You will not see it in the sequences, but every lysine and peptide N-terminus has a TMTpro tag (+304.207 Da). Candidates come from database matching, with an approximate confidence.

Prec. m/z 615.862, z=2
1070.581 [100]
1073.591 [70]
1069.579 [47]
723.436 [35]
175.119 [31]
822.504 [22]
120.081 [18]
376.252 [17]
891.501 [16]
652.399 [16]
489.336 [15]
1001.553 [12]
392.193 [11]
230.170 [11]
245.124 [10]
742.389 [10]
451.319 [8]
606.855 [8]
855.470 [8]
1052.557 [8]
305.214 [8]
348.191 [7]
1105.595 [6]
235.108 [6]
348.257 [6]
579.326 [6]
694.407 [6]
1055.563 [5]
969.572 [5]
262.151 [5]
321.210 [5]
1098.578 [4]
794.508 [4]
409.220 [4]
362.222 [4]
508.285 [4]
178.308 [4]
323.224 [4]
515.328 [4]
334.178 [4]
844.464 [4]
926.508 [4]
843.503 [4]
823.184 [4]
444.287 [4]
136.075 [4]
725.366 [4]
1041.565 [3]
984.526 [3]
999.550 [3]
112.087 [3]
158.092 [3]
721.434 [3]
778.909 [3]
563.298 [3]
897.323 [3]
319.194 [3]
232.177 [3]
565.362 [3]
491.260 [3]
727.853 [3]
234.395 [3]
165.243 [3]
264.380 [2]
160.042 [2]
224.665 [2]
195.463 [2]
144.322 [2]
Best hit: ALYAVFSR
Assignment confidence: 99%
Modifications: only the fixed ones | Chemical formula: C52[13C]7H92N12[15N]2O14 | Theoretical neutral mass: 1229.7093 Da | Intensity explained: 41% | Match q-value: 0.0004 | Protein match: Plexin-B2 (Plxnb2, B2RXS4) | Residues: 293-300 | Organism: Mus musculus
What each peak is: immonium R-NH3 = 112.09 | immonium F = 120.08 | immonium Y = 136.08 | y1-NH3 = 158.09 | y1 = 175.12 | y2-NH3 = 245.12 | y2 = 262.15 | whole tag = 305.21 | int YAV = 334.18 | int LYA = 348.19 | a1 = 348.26 | b1 = 376.25 | y3-NH3 = 392.19 | y3 = 409.22 | b2 = 489.34 | y4-NH3 = 491.26 | y4 = 508.29 | y5 = 579.33 | parent-H2O²⁺ = 606.86 | b3 = 652.40 | b4 = 723.44 | y6-NH3 = 725.37 | y6 = 742.39 | a5 = 794.51 | b5 = 822.50 | y7 = 855.47 | b6 = 969.57

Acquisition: Sampled organism(s): Mus musculus. Recorded for this sample: strain: C57BL/6J; genotype: wild type; mixed in run: ages 6, 15, 24 and 30 months. The digesting enzyme was trypsin. Data were collected on Orbitrap Fusion Lumos.